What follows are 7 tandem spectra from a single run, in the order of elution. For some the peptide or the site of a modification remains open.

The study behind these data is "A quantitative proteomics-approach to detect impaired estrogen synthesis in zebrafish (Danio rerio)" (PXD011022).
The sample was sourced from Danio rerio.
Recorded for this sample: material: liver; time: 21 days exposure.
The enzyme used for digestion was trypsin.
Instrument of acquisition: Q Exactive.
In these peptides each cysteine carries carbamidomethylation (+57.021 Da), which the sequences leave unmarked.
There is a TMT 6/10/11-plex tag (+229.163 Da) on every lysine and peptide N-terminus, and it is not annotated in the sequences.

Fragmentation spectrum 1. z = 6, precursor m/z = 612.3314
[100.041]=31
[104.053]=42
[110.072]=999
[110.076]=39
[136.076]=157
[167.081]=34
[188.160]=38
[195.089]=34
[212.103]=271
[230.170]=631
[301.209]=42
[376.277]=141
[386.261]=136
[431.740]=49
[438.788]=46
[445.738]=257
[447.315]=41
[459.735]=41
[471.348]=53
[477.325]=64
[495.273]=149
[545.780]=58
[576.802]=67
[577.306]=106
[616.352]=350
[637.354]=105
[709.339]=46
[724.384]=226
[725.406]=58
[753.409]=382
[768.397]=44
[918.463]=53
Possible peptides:
  ALSDHHVYLEGTLLKPNMVTAGHSCTK picked at isotope +2 0.80
  ALSDHHVYLEGTLLKPN[+0.9840]MVTAGHSCTK picked at isotope +1 0.10
Deamidation and a 13C precursor both add about 1 Da.
Interpreted peaks, taking the likeliest candidate:
mz,ion
110.07,H immonium
230.17,whole tag
753.41,b5
616.35,b4
212.10,PN internal
445.74,b6(2+)
724.38,y4
136.08,Y immonium
495.27,b7(2+)
376.28,y1
577.31,b8(2+)+i
637.35,y3
576.80,b8(2+)
477.33,y2
545.78,y8(2+)
918.46,y6
471.35,LK internal
709.34,y11-NH3(2+)
104.05,M immonium
301.21,b1
459.74,y6(2+)
195.09,GH internal

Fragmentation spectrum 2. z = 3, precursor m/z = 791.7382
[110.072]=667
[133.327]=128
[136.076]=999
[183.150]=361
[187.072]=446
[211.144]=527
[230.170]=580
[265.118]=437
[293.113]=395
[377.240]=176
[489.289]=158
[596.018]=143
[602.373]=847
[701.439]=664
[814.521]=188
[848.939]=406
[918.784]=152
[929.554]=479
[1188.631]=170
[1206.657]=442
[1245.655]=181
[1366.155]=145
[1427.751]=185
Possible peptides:
  TTGIVLDSGDGVTHNVPIYEG 0.90
Interpreted peaks:
mz,ion
136.08,Y immonium
602.37,b4
110.07,H immonium
701.44,b5
230.17,whole tag
211.14,PI internal
929.55,b7
187.07,y2-H2O
265.12,YE-CO internal
848.94,b15(2+)
293.11,YE internal
183.15,PI-CO internal
814.52,b6
1427.75,b13-H2O
1245.66,b11
1188.63,b10
489.29,b3

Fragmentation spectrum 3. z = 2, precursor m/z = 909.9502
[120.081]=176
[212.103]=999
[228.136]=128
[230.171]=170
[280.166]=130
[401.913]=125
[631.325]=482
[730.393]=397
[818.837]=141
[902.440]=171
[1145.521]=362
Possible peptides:
  DATNVGDEGGFAPNIL 0.85
Interpreted peaks:
mz,ion
212.10,PN internal
631.33,b4
730.39,b5
1145.52,b10
120.08,F immonium
902.44,b7
230.17,whole tag
228.14,NI internal

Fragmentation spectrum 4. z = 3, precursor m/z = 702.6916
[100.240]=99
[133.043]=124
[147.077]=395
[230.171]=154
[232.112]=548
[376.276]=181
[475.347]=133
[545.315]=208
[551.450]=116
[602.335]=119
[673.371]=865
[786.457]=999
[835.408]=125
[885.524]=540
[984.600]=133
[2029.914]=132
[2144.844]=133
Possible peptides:
  VTDGALVVVDCVSGVCVQ 0.90
Interpreted peaks:
mz,ion
786.46,b6
673.37,b5
885.52,b7
147.08,y1
545.32,b3
230.17,whole tag
984.60,b8
133.04,C(cam) immonium
602.34,b4

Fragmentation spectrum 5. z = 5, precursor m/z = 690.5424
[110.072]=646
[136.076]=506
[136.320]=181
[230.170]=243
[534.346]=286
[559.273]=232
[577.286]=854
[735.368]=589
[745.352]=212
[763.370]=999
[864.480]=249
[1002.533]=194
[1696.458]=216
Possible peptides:
  EMSWIADTYANTIAHTDINAHACVTGK 0.60
Interpreted peaks:
mz,ion
763.37,b4
577.29,b3
110.07,H immonium
735.37,a4
136.08,Y immonium
534.35,y3
864.48,y6
230.17,whole tag
559.27,b3-H2O
745.35,b4-H2O

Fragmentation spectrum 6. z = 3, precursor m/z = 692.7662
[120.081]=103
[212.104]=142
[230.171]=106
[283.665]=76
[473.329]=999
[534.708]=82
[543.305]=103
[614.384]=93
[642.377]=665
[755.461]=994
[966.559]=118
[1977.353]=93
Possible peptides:
  AQGGVLPNIQAVLLPK 0.90
Interpreted peaks:
mz,ion
473.33,y2
755.46,b6
642.38,b5
212.10,PN internal
966.56,b8
230.17,whole tag
543.31,b4
614.38,a5

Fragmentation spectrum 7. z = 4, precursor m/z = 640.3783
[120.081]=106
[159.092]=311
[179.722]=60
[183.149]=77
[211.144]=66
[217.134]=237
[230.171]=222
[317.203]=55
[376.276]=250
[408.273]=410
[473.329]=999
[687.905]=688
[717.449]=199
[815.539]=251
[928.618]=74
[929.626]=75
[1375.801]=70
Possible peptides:
  KLDIPSFDWPIAPFPK 0.90
Interpreted peaks:
mz,ion
473.33,y2
687.91,b8(2+)
408.27,b3(2+)
159.09,W immonium
815.54,b3
376.28,y1
230.17,whole tag
717.45,y4
120.08,F immonium
183.15,IP-CO internal
929.63,b4+i
928.62,b4
211.14,IP internal